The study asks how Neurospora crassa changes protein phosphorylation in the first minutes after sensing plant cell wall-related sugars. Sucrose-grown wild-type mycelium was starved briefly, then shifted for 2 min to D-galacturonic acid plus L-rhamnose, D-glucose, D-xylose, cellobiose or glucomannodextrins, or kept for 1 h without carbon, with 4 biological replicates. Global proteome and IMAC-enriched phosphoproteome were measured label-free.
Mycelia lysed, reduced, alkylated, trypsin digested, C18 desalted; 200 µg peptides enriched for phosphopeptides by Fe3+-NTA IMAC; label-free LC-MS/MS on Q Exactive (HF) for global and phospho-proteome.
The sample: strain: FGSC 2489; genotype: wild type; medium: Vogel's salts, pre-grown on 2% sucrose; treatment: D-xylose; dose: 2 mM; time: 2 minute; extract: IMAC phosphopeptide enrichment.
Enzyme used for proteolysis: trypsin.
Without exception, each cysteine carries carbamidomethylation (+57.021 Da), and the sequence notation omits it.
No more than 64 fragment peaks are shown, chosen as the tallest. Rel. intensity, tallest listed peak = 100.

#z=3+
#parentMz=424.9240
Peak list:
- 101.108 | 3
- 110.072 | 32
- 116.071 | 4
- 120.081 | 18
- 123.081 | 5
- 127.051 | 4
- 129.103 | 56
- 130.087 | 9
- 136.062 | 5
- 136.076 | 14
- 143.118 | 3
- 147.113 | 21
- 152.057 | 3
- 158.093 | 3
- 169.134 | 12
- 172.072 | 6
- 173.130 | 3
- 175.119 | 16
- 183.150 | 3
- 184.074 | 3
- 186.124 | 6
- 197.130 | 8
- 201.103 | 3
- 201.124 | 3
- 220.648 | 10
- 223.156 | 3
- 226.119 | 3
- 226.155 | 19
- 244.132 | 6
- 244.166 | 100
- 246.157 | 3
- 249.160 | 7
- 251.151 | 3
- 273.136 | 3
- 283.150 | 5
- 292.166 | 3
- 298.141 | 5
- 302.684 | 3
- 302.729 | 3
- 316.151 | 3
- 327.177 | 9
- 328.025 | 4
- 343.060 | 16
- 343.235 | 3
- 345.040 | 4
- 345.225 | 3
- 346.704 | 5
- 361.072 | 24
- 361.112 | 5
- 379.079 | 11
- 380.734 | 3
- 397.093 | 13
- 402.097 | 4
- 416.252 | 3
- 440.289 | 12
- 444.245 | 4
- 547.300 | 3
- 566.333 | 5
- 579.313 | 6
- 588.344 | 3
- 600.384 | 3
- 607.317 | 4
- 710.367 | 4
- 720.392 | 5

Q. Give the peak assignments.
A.
mz,ion
147.113,y1
244.166,y2
343.235,y3
440.289,y4
220.648,y4^2+
607.317,b5
720.392,b6
129.103,y1-18
130.087,y1-17
226.155,y2-18
249.160,a2
579.313,a5
298.141,internal-DSL-18
316.151,internal-DSL
444.245,internal-KDSL
101.108,Imm-K
136.076,Imm-Y

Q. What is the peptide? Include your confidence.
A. IYKDSLLPVPK (secure)

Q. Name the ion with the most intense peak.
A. The signal at m/z 244.166 corresponds to y2, namely the last 2 residues (PK), charge 1+.